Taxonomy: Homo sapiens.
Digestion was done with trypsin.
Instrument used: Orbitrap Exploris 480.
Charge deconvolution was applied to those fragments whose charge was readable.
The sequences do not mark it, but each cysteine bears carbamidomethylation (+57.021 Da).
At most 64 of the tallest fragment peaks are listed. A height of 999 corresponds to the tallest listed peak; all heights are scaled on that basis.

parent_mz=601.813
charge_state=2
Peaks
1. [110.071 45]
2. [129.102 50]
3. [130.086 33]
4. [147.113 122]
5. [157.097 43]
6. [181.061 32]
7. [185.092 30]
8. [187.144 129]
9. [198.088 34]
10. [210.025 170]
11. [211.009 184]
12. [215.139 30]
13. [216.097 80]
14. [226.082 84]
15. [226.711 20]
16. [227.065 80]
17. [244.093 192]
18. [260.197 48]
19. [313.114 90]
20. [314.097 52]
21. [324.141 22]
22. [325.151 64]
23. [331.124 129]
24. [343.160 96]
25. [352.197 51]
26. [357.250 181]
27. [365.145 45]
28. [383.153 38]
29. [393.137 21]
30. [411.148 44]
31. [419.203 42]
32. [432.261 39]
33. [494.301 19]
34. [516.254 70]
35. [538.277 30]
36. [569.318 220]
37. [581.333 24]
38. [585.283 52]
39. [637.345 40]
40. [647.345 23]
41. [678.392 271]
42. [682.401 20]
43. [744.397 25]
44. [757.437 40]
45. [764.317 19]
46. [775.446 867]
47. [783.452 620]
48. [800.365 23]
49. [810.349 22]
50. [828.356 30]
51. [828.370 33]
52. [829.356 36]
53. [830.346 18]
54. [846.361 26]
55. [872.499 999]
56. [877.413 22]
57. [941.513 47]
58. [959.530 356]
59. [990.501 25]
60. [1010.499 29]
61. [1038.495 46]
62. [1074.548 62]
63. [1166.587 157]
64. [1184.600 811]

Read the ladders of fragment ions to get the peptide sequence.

The precursor ion at m/z 601.813 carries charge 2+, so its neutral mass is 1201.611 Da.

Here is the y series, read from the C-terminus and starting from water plus a proton (19.018):
y1 147.113: +128.095 = K
y2 260.197: +113.084 = L/I
y3 357.250: +97.053 = P
y 678.392: +321.142 = an open gap
y 775.446: +97.054 = P
y 872.499: +97.053 = P
y 959.530: +87.031 = S
y 1074.548: +115.018 = D
Last y ion to whole peptide (MH+): 128.07 = Q

The b series goes from the N-terminus, and its starting value is a proton (1.007):
b2 244.093: +243.086 = possibly D + Q, or E + N, or G + W
b3 331.124: +87.031 = S

So far the sequence reads QDSPP[321.142]PLK, with masses in place of the unread parts. Each L may be isoleucine.

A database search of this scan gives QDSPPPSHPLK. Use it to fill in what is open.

PSH accounts for the 321.142 gap (calc. 321.144).
Whole peptide: calculated 1201.609 Da, measured 1201.611.

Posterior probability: 99%
Ion assignments: y1 147.113, y2 260.197, y3 357.250, y6 678.392, y7 775.446, y8 872.499, y9 959.530, y10 1074.548, b2 244.093, b3 331.124, y1-H2O 129.102, y1-NH3 130.086, y7-H2O 757.437, y9-H2O 941.513, b2-H2O 226.082, b2-NH3 227.065, b3-H2O 313.114, b3-NH3 314.097, b4-NH3 411.148, b8-H2O 828.370, b10-H2O 1038.495, a2 216.097, int. SP-CO 157.097, int. SP 185.092, int. PPSH 419.203, int. PPPSH 516.254, immonium H 110.071